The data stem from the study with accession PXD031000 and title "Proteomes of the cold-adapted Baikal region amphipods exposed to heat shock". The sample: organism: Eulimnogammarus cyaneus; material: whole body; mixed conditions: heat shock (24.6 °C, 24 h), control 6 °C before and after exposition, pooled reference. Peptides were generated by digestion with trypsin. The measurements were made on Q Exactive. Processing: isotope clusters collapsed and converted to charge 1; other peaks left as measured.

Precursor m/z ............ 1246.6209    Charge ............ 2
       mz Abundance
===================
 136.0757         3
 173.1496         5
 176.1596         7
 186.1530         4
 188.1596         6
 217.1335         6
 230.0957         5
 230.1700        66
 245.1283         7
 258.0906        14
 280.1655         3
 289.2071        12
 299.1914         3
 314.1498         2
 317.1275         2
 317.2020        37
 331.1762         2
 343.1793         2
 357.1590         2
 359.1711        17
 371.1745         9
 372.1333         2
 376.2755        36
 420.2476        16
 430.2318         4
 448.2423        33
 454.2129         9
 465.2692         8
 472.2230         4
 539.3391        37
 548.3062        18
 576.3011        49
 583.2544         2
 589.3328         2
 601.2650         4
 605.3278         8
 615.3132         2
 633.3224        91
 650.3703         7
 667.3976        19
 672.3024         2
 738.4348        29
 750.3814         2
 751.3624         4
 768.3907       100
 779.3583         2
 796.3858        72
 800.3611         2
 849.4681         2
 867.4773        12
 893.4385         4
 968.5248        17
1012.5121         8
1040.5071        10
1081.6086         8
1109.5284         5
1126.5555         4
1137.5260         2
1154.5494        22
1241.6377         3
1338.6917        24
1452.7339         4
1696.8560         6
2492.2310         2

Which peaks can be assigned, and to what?
376.2755	y1 +K(tmt)
539.3391	y2 +Y
667.3976	y3 +Q
738.4348	y4 +A
867.4773	y5 +E
968.5248	y6 +T
1081.6086	y7 +L
1241.6377	y8 +C(cam)
1338.6917	y9 +P
1452.7339	y10 +N
1696.8560	y12 +PF
317.2020	b1 +(tmt)-S
448.2423	b2 +M
576.3011	b3 +Q
633.3224	b4 +G
796.3858	b5 +Y
893.4385	b6 +P
1040.5071	b7 +F
1154.5494	b8 +N
650.3703	y3-NH3
849.4681	y5-H2O
430.2318	b2-H2O
615.3132	b4-H2O
779.3583	b5-NH3
1137.5260	b8-NH3
289.2071	a1
420.2476	a2
548.3062	a3
605.3278	a4
768.3907	a5
1012.5121	a7
1126.5555	a8
2492.2310	prec
217.1335	int. PF-CO
230.0957	int. PC(cam)-CO
245.1283	int. PF
258.0906	int. PC(cam)
317.1275	int. MQG
359.1711	int. PFN
371.1745	int. PC(cam)L
372.1333	int. NPC(cam)
472.2230	int. PC(cam)LT
601.2650	int. PC(cam)LTE
672.3024	int. PC(cam)LTEA
136.0757	imm Y
230.1700	tag ion

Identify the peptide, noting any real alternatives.
(tmt)-SMQGYPFNPC(cam)LTEAQYK(tmt)
Assignment confidence: 99%
Lower-ranked matches: n/a